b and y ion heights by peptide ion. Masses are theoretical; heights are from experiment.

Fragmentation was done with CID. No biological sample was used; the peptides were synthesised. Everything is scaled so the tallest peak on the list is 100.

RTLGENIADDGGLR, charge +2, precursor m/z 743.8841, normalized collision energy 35
> 345.2245,1 [y3]
> 402.2459,99 [y4]
> 428.2616,1 [b4]
> 517.2729,70 [y5]
> 557.3042,12 [b5]
> 615.3097,2 [y12^2]
> 632.2998,3 [y6]
> 671.3471,4 [b6]
> 703.3369,5 [y7]
> 784.4312,5 [b7]
> 816.4210,3 [y8]
> 855.4683,6 [b8]
> 930.4639,12 [y9]
> 970.4952,85 [b9]
> 1085.5222,100 [b10]
> 1116.5280,3 [y11]
> 1142.5437,2 [b11]
> 1199.5651,7 [b12]
> 1229.6121,4 [y12]
> 1312.6492,9 [b13]
> 1330.6598,9 [y13]

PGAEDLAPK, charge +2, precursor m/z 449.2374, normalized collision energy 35
> 147.1128,4 [y1]
> 155.0815,14 [b2]
> 226.1186,32 [b3]
> 244.1656,64 [y2]
> 315.2027,14 [y3]
> 336.6818,4 [y6^2]
> 355.1612,28 [b4]
> 372.2003,3 [y7^2]
> 428.2867,100 [y4]
> 470.1881,89 [b5]
> 543.3137,22 [y5]
> 583.2722,5 [b6]
> 654.3093,37 [b7]
> 672.3563,18 [y6]
> 743.3934,39 [y7]
> 751.3621,5 [b8]
> 800.4149,75 [y8]

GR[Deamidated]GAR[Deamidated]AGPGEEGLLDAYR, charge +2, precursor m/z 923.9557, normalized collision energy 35
> 338.1823,4 [y2]
> 343.1725,3 [b4]
> 409.2194,18 [y3]
> 500.2576,1 [b5]
> 524.2463,16 [y4]
> 571.2947,2 [b6]
> 610.3013,2 [y11^2]
> 637.3304,15 [y5]
> 638.8120,5 [y12^2]
> 674.3306,3 [y13^2]
> 750.4145,4 [y6]
> 752.8732,5 [y14^2]
> 788.3917,2 [y15^2]
> 807.4359,23 [y7]
> 816.9025,25 [y16^2]
> 895.4450,3 [y17^2]
> 911.4330,2 [b10]
> 936.4785,17 [y8]
> 1040.4756,3 [b11]
> 1065.5211,5 [y9]
> 1122.5426,5 [y10]
> 1210.5811,2 [b13]
> 1219.5953,53 [y11]
> 1276.6168,100 [y12]
> 1323.6652,4 [b14]
> 1347.6539,75 [y13]
> 1438.6921,7 [b15]
> 1504.7390,6 [y14]
> 1509.7292,2 [b16]
> 1632.7976,4 [y16]
> 1672.7925,3 [b17]

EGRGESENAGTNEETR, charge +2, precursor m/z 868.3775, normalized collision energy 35
> 276.1666,8 [y2]
> 343.1725,2 [b3]
> 405.2092,4 [y3]
> 529.2365,4 [b5]
> 534.2518,2 [y4]
> 616.2686,1 [b6]
> 648.2947,2 [y5]
> 745.3111,7 [b7]
> 749.3424,2 [y6]
> 775.3455,3 [y14^2]
> 803.8562,36 [y15^2]
> 806.3639,6 [y7]
> 859.3541,100 [b8]
> 877.4010,2 [y8]
> 930.3912,2 [b9]
> 987.4126,1 [b10]
> 991.4439,9 [y9]
> 1120.4866,2 [y10]
> 1202.5032,1 [b12]
> 1207.5186,9 [y11]
> 1331.5458,5 [b13]
> 1393.5826,5 [y13]
> 1460.5884,12 [b14]
> 1561.6361,2 [b15]

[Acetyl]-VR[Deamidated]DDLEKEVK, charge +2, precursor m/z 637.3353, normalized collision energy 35
> 246.1812,37 [y2]
> 299.1714,3 [b2]
> 373.2263,3 [y6^2]
> 375.2238,7 [y3]
> 386.1796,3 [b6^2]
> 414.1983,2 [b3]
> 430.7398,3 [y7^2]
> 450.2271,1 [b7^2]
> 488.2533,24 [y8^2]
> 503.3188,24 [y4]
> 514.7484,3 [b8^2]
> 529.2253,10 [b4]
> 564.2826,3 [b9^2]
> 566.7958,68 [y9^2]
> 632.3614,2 [y5]
> 642.3093,3 [b5]
> 745.4454,20 [y6]
> 771.3519,7 [b6]
> 860.4724,27 [y7]
> 899.4469,3 [b7]
> 975.4993,100 [y8]
> 1028.4895,46 [b8]
> 1127.5579,22 [b9]
> 1132.5845,4 [y9]

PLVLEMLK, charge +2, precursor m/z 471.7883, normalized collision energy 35
> 147.1128,2 [y1]
> 211.1441,32 [b2]
> 260.1969,2 [y2]
> 310.2125,14 [b3]
> 391.2374,8 [y3]
> 423.2966,4 [b4]
> 520.2800,8 [y4]
> 552.3392,3 [b5]
> 633.3640,38 [y5]
> 683.3796,4 [b6]
> 732.4324,100 [y6]
> 796.4637,5 [b7]
> 845.5165,15 [y7]

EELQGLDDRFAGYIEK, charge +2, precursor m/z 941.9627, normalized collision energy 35
> 276.1554,6 [y2]
> 372.1765,5 [b3]
> 389.2395,14 [y3]
> 500.2351,5 [b4]
> 549.7825,6 [y9^2]
> 552.3028,6 [y4]
> 557.2566,3 [b5]
> 602.2856,1 [b10^2]
> 607.2960,2 [y10^2]
> 609.3243,23 [y5]
> 637.8042,2 [b11^2]
> 663.8381,6 [y11^2]
> 666.3149,6 [b12^2]
> 670.3406,5 [b6]
> 680.3614,10 [y6]
> 692.3488,12 [y12^2]
> 747.8466,27 [b13^2]
> 756.3781,11 [y13^2]
> 785.3676,17 [b7]
> 804.3887,9 [b14^2]
> 812.9201,100 [y14^2]
> 827.4298,20 [y7]
> 868.9099,12 [b15^2]
> 877.4414,30 [y15^2]
> 900.3945,19 [b8]
> 983.5309,59 [y8]
> 1056.4956,13 [b9]
> 1098.5579,72 [y9]
> 1203.5641,13 [b10]
> 1213.5848,34 [y10]
> 1274.6012,32 [b11]
> 1326.6688,7 [y11]
> 1331.6227,18 [b12]
> 1383.6903,40 [y12]
> 1494.6859,53 [b13]
> 1511.7489,3 [y13]
> 1607.7700,52 [b14]
> 1624.8330,2 [y14]
> 1736.8126,27 [b15]

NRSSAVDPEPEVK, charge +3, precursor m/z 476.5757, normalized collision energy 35
> 246.1812,5 [y2]
> 271.1513,4 [b2]
> 308.1641,17 [b6^2]
> 349.6896,100 [y6^2]
> 365.6776,82 [b7^2]
> 407.2031,59 [y7^2]
> 414.2039,4 [b8^2]
> 445.2154,1 [b4]
> 456.7373,9 [y8^2]
> 516.2525,26 [b5]
> 591.7729,2 [b11^2]
> 601.3192,2 [y5]
> 615.3209,29 [b6]
> 641.3071,7 [b12^2]
> 698.3719,60 [y6]
> 730.3478,49 [b7]
> 813.3989,16 [y7]

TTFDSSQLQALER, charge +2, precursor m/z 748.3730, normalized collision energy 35
> 304.1616,31 [y2]
> 350.1711,3 [b3]
> 417.2456,41 [y3]
> 465.1980,15 [b4]
> 472.7616,2 [y8^2]
> 488.2827,86 [y4]
> 516.2776,8 [y9^2]
> 552.2300,14 [b5]
> 573.7911,1 [y10^2]
> 616.3413,80 [y5]
> 639.2620,10 [b6]
> 647.3253,100 [y11^2]
> 697.8492,5 [y12^2]
> 729.4254,61 [y6]
> 767.3206,14 [b7]
> 857.4839,33 [y7]
> 880.4047,33 [b8]
> 944.5160,54 [y8]
> 1008.4633,36 [b9]
> 1031.5480,43 [y9]
> 1079.5004,27 [b10]
> 1146.5750,38 [y10]
> 1192.5845,28 [b11]
> 1293.6433,19 [y11]
> 1321.6271,19 [b12]

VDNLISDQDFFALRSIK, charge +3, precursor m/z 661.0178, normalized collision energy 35
> 215.1026,4 [b2]
> 329.1456,13 [b3]
> 442.2296,21 [b4]
> 491.2976,2 [y8^2]
> 548.8111,1 [y9^2]
> 555.3137,18 [b5]
> 612.8404,10 [y10^2]
> 616.4141,1 [y5]
> 642.3457,3 [b6]
> 670.3539,6 [y11^2]
> 713.8699,100 [y12^2]
> 770.4119,100 [y13^2]
> 826.9540,30 [y14^2]
> 883.9754,85 [y15^2]
> 885.4312,20 [b8]
> 941.4889,29 [y16^2]
> 981.5880,1 [y8]

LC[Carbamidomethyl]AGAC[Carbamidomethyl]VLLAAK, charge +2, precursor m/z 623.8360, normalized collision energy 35
> 218.1499,4 [y2]
> 274.1220,22 [b2]
> 289.1870,9 [y3]
> 345.1591,11 [b3]
> 402.1806,12 [b4]
> 451.7600,1 [y9^2]
> 473.2177,7 [b5]
> 487.2786,3 [y10^2]
> 515.3552,14 [y5]
> 567.2939,32 [y11^2]
> 614.4236,93 [y6]
> 633.2484,2 [b6]
> 732.3168,5 [b7]
> 774.4542,20 [y7]
> 845.4008,14 [b8]
> 902.5128,37 [y9]
> 958.4849,10 [b9]
> 973.5499,100 [y10]
> 1029.5220,6 [b10]
> 1100.5591,11 [b11]

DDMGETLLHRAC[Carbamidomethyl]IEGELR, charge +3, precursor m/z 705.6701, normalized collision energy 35
> 231.0612,3 [b2]
> 288.2030,31 [y2]
> 362.1017,2 [b3]
> 419.1231,3 [b4]
> 474.2671,8 [y4]
> 548.1657,5 [b5]
> 552.2849,29 [y9^2]
> 584.7744,19 [b10^2]
> 603.3097,6 [y5]
> 620.8144,74 [y10^2]
> 649.2134,3 [b6]
> 677.3564,57 [y11^2]
> 716.3937,5 [y6]
> 733.8984,35 [y12^2]
> 756.8503,5 [b13^2]
> 762.2974,5 [b7]
> 784.4223,81 [y13^2]
> 821.3716,11 [b14^2]
> 848.9436,25 [y14^2]
> 849.8823,8 [b15^2]
> 875.3815,3 [b8]
> 876.4244,9 [y7]
> 877.4543,100 [y15^2]
> 914.4036,78 [b16^2]
> 942.9745,26 [y16^2]
> 947.4615,8 [y8]
> 970.9457,7 [b17^2]
> 1012.4404,8 [b9]